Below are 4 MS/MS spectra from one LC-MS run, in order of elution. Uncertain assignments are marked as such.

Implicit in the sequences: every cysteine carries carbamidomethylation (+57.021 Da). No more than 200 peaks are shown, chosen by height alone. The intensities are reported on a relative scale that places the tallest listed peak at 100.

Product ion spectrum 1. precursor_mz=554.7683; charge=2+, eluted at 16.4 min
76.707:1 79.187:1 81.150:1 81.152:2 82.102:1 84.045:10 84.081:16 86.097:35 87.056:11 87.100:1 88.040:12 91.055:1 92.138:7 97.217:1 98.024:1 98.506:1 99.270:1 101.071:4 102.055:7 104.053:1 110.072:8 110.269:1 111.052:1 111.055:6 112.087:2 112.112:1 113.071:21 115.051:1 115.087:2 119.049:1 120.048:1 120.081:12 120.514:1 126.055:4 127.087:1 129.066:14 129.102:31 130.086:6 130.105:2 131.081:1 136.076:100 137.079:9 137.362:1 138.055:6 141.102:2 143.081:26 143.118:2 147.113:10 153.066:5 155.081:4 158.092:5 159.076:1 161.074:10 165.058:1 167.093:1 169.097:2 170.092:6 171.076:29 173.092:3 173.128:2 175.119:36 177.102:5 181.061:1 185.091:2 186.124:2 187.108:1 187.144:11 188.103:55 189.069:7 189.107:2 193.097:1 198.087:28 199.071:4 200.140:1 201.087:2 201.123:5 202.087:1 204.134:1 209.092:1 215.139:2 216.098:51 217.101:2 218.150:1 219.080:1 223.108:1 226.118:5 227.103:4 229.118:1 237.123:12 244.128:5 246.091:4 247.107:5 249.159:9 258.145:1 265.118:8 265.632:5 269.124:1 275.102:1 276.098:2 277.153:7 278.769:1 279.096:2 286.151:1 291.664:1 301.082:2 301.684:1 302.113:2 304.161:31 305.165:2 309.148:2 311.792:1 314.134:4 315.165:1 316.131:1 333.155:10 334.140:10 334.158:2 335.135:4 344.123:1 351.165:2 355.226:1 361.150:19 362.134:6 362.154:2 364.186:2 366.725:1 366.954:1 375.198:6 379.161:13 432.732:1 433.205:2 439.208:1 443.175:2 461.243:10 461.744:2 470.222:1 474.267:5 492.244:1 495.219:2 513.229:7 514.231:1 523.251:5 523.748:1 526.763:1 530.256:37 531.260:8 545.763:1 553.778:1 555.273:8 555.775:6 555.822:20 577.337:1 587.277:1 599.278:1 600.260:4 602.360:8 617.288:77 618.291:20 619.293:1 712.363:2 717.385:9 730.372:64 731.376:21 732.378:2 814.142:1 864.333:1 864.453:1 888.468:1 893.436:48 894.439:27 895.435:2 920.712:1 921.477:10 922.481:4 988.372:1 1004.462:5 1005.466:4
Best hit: NTYLSPEER (firm)
Monoisotopic mass: 1107.5197 Da; Precursor mass error: +2.2 ppm; Source protein: Pantothenate synthetase (panC, C7GCJ0); Neutral mass: 1107.522 Da; Order not fixed by the main ion series: N1-T2
Fragment ions:
  136.076 immonium Y
  617.288 y5
  730.372 y6
  188.103 a2
  216.098 b2
  893.436 y7
  530.256 y4
  175.119 y1
  86.097 immonium L/I
  304.161 y2
  198.087 b2-18
  894.439 y7 isotope
  731.376 y6 isotope
  618.291 y5 isotope
  361.150 b3-18
  379.161 b3
  237.123 int. TY-28
  87.056 a1
  84.045 immonium E-18
  249.159 int. YL-28
  137.079 immonium Y isotope
  265.118 int. TY
  531.260 y4 isotope
  102.055 immonium E
  513.229 y4-17
  277.153 int. YL
  362.134 b3-17
  265.632 y4^2
  247.107 int. TY-18
  201.123 int. LS
  158.092 y1-17
  600.260 y5-17
  199.071 b2-17
  314.134 int. SPE
  227.103 int. PE
  112.087 immonium R-17
  732.378 y6 2nd isotope
  895.435 y7 2nd isotope
  173.128 int. LS-28
  712.363 y6-18
  305.165 y2 isotope
  433.205 y3
  443.175 int. SPEE
  309.148 y5^2
  217.101 b2 isotope
  362.154 b3-18 isotope
  189.107 a2 isotope
  364.186 int. YLS
  351.165 a3
  185.091 int. SP
  286.151 y2-18
  599.278 y5-18
  514.231 y4-17 isotope
  619.293 y5 2nd isotope
  492.244 b4
  209.092 int. PE-18
  545.763 parent-18^2
  87.100 immonium L/I isotope

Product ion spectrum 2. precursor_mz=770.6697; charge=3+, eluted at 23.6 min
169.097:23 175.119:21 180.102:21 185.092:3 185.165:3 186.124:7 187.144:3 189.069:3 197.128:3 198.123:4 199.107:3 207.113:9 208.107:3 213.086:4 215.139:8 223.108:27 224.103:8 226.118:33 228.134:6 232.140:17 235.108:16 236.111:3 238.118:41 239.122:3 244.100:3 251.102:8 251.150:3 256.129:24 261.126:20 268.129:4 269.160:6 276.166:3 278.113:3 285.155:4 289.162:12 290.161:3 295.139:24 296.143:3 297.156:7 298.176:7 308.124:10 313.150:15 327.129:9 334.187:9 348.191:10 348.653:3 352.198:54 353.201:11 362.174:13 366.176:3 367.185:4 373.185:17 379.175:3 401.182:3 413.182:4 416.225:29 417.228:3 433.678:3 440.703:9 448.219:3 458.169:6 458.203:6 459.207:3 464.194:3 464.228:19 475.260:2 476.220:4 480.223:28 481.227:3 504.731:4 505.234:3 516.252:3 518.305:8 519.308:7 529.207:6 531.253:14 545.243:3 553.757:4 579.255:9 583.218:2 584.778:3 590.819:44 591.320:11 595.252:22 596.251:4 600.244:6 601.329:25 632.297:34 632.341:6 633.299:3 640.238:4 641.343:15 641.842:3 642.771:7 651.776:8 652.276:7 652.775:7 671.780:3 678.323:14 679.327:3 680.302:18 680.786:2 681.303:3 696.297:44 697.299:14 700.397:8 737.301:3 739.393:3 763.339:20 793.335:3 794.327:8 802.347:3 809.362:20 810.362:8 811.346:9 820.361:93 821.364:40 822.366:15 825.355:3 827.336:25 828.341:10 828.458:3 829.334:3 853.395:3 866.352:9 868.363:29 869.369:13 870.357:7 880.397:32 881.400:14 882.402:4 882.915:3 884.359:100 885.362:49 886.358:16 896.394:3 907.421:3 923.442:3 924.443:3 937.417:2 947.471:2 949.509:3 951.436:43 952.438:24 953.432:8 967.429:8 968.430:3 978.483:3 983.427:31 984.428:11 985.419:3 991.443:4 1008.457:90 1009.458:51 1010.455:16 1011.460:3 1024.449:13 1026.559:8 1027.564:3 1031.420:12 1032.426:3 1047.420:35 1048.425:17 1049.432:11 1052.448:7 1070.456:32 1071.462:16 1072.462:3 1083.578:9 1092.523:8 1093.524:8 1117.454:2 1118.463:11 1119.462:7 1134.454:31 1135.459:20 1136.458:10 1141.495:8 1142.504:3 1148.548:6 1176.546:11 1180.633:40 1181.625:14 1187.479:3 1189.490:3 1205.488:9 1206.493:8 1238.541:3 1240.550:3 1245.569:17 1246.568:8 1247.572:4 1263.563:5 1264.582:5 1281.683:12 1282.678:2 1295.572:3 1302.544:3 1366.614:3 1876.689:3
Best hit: TLHPDNMAAGPASYGMTDTM[Oxidation]GR (fair) / TLHPDNMAAGPASYGM[Oxidation]TDTMGR (speculative)
Source protein: GGGtGRT protein (RIL182_01792, C7GFG3); Neutral mass: 2308.987 Da
Fragment ions for the leading candidate:
  884.359 y8
  820.361 y8-64
  1008.457 b10
  352.198 b3
  1009.458 b10 isotope
  885.362 y8 isotope
  696.297 y6
  951.436 b9
  238.118 int. PAS-18
  821.364 y8-64 isotope
  1047.420 y9
  632.297 b13^2
  226.118 int. AGP
  880.397 b8
  1070.456 y10-64
  983.427 y9-64
  1134.454 y10
  416.225 y4-64
  480.223 y4
  223.108 int. SY-28
  827.336 y7
  256.129 int. PAS
  952.438 b9 isotope
  169.097 int. PA
  595.252 y5
  175.119 y1
  1135.459 y10 isotope
  763.339 y7-64
  809.362 b7
  1048.425 y9 isotope
  1245.569 b13-18
  232.140 y2
  886.358 y8 2nd isotope
  1071.462 y10-64 isotope
  1010.455 b10 2nd isotope
  822.366 y8-64 2nd isotope
  313.150 int. GPAS
  697.299 y6 isotope
  881.400 b8 isotope
  678.323 b6
  531.253 y5-64
  1031.420 b20-17^2
  353.201 b3 isotope
  1049.432 y9 2nd isotope
  984.428 y9-64 isotope
  1176.546 b12
  308.124 int. SYG
  1136.458 y10 2nd isotope
  828.341 y7 isotope
  440.703 b8^2
  334.187 b3-18
  327.129 int. PDN
  1205.488 y11
  866.352 y8-18
  1141.495 y11-64
  651.776 y12^2
  251.102 int. SY
  1206.493 y11 isotope
  1246.568 b13-18 isotope
  810.362 b7 isotope
  215.139 b2
  642.771 y12-18^2
  652.775 y12^2 2nd isotope
  297.156 int. AAGP
  652.276 y12^2 isotope
  1148.548 a12
  600.244 int. PDNMAA
  458.169 int. PDNM
  529.207 int. PDNMA
  504.731 b10^2
  476.220 b9^2
  1247.572 b13-18 2nd isotope
  213.086 int. PD
  882.402 b8 2nd isotope
  596.251 y5 isotope
  923.442 a9
  187.144 a2
  1142.504 y11-64 isotope
  1011.460 b10 3rd isotope
  1302.544 y12
  1238.541 y12-64
  679.327 b6 isotope
  505.234 b10^2 isotope
  239.122 int. PAS-18 isotope
  671.780 y13-17^2
  348.653 y6^2
  417.228 y4-64 isotope
  197.128 b2-18
  481.227 y4 isotope
  185.092 int. PD-28
  189.069 int. GM
  379.175 y3
  433.678 y8-18^2
  1072.462 y10-64 2nd isotope
  924.443 a9 isotope
  251.150 int. LH
  1295.572 y13-64
  1187.479 y11-18

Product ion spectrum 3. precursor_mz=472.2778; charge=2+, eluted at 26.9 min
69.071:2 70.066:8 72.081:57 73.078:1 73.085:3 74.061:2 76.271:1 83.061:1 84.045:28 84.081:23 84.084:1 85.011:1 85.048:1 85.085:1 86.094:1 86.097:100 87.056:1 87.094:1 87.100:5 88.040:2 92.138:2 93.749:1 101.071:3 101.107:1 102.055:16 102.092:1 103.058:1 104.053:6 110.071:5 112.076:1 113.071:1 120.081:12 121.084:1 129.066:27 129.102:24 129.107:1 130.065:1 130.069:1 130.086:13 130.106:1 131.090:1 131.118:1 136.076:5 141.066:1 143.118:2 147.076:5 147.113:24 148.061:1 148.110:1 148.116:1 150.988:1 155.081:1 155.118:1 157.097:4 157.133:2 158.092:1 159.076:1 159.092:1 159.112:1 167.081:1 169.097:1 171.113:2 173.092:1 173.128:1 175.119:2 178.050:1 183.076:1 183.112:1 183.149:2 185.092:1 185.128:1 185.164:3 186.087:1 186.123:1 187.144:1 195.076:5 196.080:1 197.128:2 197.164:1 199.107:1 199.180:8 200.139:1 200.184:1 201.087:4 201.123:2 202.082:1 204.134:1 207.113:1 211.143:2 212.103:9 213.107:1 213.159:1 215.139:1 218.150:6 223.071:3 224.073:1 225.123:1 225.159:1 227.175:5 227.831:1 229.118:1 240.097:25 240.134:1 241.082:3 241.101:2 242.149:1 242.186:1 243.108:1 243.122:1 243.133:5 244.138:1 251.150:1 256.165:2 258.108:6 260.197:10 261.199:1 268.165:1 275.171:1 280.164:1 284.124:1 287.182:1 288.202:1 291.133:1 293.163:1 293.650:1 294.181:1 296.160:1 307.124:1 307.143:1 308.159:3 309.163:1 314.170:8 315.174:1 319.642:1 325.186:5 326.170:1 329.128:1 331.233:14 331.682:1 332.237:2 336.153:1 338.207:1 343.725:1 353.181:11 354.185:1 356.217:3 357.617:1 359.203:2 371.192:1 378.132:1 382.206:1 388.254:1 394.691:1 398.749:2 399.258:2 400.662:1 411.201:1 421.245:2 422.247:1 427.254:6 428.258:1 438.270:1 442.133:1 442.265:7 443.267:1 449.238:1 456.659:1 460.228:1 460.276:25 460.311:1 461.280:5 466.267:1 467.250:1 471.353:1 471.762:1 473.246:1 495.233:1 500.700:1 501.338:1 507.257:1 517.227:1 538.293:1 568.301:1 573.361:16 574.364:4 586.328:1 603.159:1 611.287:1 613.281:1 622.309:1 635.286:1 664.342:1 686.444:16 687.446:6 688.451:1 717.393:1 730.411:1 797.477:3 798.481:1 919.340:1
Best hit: EQLIEALK (firm)
Monoisotopic mass: 942.5386 Da; Precursor mass error: +2.6 ppm; Source protein: Aspartate-semialdehyde dehydrogenase (asd, C7GFF4); Neutral mass: 942.541 Da; Order not fixed by the main ion series: E1-Q2
Fragment ions:
  86.097 immonium L/I
  84.045 immonium E-18
  240.097 b2-18
  460.276 y4
  147.113 y1
  129.102 y1-18
  84.081 immonium K-17
  686.444 y6
  102.055 a1
  573.361 y5
  331.233 y3
  130.086 y1-17
  353.181 b3-18
  260.197 y2
  314.170 int. IEA
  199.180 int. LI-28
  442.265 y4-18
  427.254 int. LIEA
  258.108 b2
  687.446 y6 isotope
  243.133 int. IE
  87.100 immonium L/I isotope
  461.280 y4 isotope
  227.175 int. LI
  574.364 y5 isotope
  201.087 int. EA
  101.071 immonium Q
  356.217 int. LIE
  241.082 b2-17
  797.477 y7-17
  241.101 b2-18 isotope
  332.237 y3 isotope
  398.749 y7-18^2
  157.133 int. AL-28
  242.186 y2-18
  242.149 int. QL
  215.139 int. IE-28
  101.107 immonium K
  354.185 b3-18 isotope
  467.250 b4-17
  371.192 b3
  261.199 y2 isotope
  443.267 y4-18 isotope
  343.725 y6^2
  428.258 int. LIEA isotope
  185.128 int. AL
  148.116 y1 isotope
  338.207 int. LIE-18
  466.267 b4-18
  200.184 int. LI-28 isotope
  315.174 int. IEA isotope
  688.451 y6 2nd isotope
  225.123 int. IE-18
  296.160 int. IEA-18
  798.481 y7-17 isotope
  173.092 int. EA-28
  183.076 int. EA-18
  103.058 a1 isotope
  131.090 y1-17 isotope
  244.138 int. IE isotope
  287.182 y5^2

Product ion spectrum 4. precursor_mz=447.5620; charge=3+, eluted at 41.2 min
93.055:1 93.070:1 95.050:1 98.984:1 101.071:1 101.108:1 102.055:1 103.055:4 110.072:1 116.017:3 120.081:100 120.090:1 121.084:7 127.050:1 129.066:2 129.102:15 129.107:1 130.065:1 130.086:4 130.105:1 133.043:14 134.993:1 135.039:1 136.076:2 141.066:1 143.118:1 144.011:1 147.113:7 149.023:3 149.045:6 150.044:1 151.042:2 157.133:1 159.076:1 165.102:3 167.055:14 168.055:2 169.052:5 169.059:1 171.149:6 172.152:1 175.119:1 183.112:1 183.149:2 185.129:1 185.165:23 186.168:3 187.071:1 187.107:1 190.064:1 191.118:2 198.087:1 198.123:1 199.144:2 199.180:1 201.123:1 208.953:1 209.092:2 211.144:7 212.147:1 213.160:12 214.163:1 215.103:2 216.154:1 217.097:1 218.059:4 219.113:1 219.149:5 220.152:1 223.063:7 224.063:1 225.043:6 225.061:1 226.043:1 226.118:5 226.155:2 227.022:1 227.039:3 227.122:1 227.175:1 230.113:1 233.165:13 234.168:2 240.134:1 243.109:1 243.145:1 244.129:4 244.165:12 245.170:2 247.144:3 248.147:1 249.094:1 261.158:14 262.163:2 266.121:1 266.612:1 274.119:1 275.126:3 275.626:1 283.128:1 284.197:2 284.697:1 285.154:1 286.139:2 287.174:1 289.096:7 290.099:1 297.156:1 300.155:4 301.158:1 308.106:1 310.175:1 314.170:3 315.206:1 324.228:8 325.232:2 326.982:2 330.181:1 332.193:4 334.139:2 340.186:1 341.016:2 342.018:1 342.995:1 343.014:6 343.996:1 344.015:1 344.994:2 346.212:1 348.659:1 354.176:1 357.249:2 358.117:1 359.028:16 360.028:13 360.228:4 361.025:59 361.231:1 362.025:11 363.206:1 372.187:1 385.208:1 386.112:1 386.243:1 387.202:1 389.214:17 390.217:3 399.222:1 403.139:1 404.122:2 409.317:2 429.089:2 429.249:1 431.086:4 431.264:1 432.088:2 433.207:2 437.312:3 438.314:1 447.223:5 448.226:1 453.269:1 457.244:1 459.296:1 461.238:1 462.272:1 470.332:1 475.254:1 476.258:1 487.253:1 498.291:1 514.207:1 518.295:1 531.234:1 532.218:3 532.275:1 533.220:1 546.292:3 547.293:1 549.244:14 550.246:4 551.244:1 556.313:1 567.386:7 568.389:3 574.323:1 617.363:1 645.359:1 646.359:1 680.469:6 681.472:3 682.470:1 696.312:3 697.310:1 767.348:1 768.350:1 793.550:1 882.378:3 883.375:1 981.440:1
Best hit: LFVVDAFCGANK (firm)
Monoisotopic mass: 1339.6595 Da; Precursor mass error: +3.5 ppm; Source protein: Phosphoenolpyruvate carboxykinase (ATP) (pckA, C7GDF5); Neutral mass: 1339.664 Da; Order not fixed by the main ion series: L1-F2, A10-N11
Fragment ions:
  120.081 immonium F
  389.214 y4
  129.102 y1-18
  261.158 b2
  549.244 y5
  133.043 immonium C(cam)
  233.165 a2
  121.084 immonium F isotope
  289.096 int. CGA
  147.113 y1
  550.246 y5 isotope
  332.193 y3
  244.129 y2-17
  360.228 b3
  130.086 y1-17
  275.126 y5^2
  314.170 int. VVD
  696.312 y6
  390.217 y4 isotope
  882.378 y8
  532.218 y5-17
  286.139 int. VDA
  334.139 int. DAF
  433.207 int. VDAF
  262.163 b2 isotope
  234.168 a2 isotope
  403.139 int. CGAN
  574.323 b5
  348.659 y6^2
  883.375 y8 isotope
  645.359 b6
  697.310 y6 isotope
  275.626 y5^2 isotope
  461.238 int. FVVD
  266.612 y5-17^2
  243.145 y2-18
  101.108 immonium K
  372.187 y4-17
  385.208 int. VVDA
  617.363 a6
  361.231 b3 isotope
  533.220 y5-17 isotope
  556.313 b5-18
  290.099 int. CGA isotope
  767.348 y7
  768.350 y7 isotope
  243.109 int. GAN
  459.296 b4
  981.440 y9
  346.212 int. FVV
  646.359 b6 isotope

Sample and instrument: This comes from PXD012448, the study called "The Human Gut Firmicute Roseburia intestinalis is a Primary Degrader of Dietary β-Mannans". Origin (species): Roseburia intestinalis L1-82. Mid-exponential cultures; bead-beating lysis, TCA precipitation, SDS-PAGE cut into five slices, in-gel tryptic digestion, C18 ZipTip desalting; nanoLC-MS/MS on Q Exactive; MaxQuant label-free quantification. Sample details: strain: L1-82; genome: PRJNA30005; medium: YCFA with 0.5% glucose; time: mid-exponential phase. Protease used: trypsin. Acquired on Q Exactive with HCD.